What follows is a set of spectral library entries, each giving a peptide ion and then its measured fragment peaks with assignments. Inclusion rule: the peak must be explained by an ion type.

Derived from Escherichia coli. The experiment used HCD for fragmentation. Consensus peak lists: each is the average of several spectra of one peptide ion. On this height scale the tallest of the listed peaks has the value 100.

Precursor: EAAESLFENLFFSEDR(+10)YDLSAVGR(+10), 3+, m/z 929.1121
102.055 44 a_1
115.086 10 int AA-CO
120.080 100 imm(F)
136.075 33 imm(Y)
143.081 15 int AA
159.076 11 int SA
171.112 11 y_3++
173.092 55 a_2
183.076 23 b_2-H2O
185.127 40 y_1
201.086 88 b_2
216.097 9 int EN-CO
229.117 10 int DL
242.148 22 y_2
244.092 21 int EN
249.122 11 int FE-CO
254.113 22 b_3-H2O
270.108 31 int AES-H2O
272.123 19 b_3
277.117 20 int FE
288.118 23 int AES
341.216 8 y_3
357.176 15 int ENL
383.155 10 b_4-H2O
391.160 19 int FEN
412.253 8 y_4
470.186 10 b_5-H2O
499.285 12 y_5
528.787 44 y_9++
586.301 14 y_10++
612.368 76 y_6
694.337 11 y_12++
727.396 9 y_7
767.871 14 y_13++
841.405 24 y_14++
890.459 14 y_8
897.947 11 y_15++
954.968 25 y_16++
1019.489 28 y_17++
1056.564 12 y_9
1093.024 46 y_18++
1149.565 15 y_19++
1193.082 22 y_20++
1516.714 8 y_13-H2O
How sure: 99%

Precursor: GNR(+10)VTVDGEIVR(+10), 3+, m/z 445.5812
102.055 34 imm(E)
167.116 8 y_1-H2O
172.071 8 b_2
185.126 100 y_1
284.194 36 y_2
338.180 49 b_3
397.278 56 y_3
409.253 18 a_4
437.247 14 b_4
508.310 11 y_4-H2O
510.301 22 a_5
520.285 27 b_5-H2O
526.321 11 y_4
538.295 30 b_5
583.341 63 y_5
680.355 10 y_6-H2O
698.368 40 y_6
752.389 10 b_7
How sure: 99%